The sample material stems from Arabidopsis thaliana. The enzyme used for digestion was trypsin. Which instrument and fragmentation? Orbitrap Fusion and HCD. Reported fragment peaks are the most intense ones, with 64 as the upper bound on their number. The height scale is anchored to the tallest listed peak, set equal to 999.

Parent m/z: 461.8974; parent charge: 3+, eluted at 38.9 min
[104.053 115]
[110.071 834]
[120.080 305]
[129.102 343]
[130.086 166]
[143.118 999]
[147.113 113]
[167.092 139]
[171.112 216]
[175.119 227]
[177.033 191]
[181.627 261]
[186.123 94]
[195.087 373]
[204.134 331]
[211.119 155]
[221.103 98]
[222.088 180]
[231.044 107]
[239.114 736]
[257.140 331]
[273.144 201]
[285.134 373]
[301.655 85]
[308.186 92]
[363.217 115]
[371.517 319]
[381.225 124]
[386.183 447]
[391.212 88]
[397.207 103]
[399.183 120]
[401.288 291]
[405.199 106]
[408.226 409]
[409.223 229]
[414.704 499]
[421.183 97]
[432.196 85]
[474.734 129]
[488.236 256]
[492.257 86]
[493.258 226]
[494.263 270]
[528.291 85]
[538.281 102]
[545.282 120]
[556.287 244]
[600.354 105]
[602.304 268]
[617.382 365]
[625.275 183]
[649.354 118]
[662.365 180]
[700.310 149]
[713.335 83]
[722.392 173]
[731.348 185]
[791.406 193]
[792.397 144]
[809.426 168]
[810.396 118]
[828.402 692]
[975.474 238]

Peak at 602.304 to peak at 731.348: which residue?
Here the gap is 129.044, a match for glutamate (E) with its residue mass of 129.043.

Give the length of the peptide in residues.
13 residues in total.

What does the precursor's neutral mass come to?
Take the m/z, subtract 1.00728, multiply what remains by 3, and you get 1382.670 Da.

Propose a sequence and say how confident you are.
GLTHFPEGHGFGK
Assignment confidence: almost certain, 99%

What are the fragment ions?
147.113 -> y1 | 204.134 -> y2 | 408.226 -> y4 | 545.282 -> y5 | 273.144 -> y5 2+ | 602.304 -> y6 | 301.655 -> y6 2+ | 731.348 -> y7 | 828.402 -> y8 | 414.704 -> y8 2+ | 975.474 -> y9 | 488.236 -> y9 2+ | 405.199 -> y11 3+ | 171.112 -> b2 | 409.223 -> b4 | 556.287 -> b5 | 129.102 -> y1-H2O | 130.086 -> y1-NH3 | 186.123 -> y2-H2O | 713.335 -> y7-H2O | 810.396 -> y8-H2O | 391.212 -> b4-H2O | 538.281 -> b5-H2O | 143.118 -> a2 | 381.225 -> a4 | 528.291 -> a5 | 167.092 -> int(GH-CO) | 195.087 -> int(GH) | 211.119 -> int(TH-CO) | 221.103 -> int(TH-H2O) | 239.114 -> int(TH) | 257.140 -> int(HF-CO) | 285.134 -> int(HF) | 386.183 -> int(THF) | 421.183 -> int(PEGH) | 625.275 -> int(PEGHGF) | 110.071 -> immonium H | 120.080 -> immonium F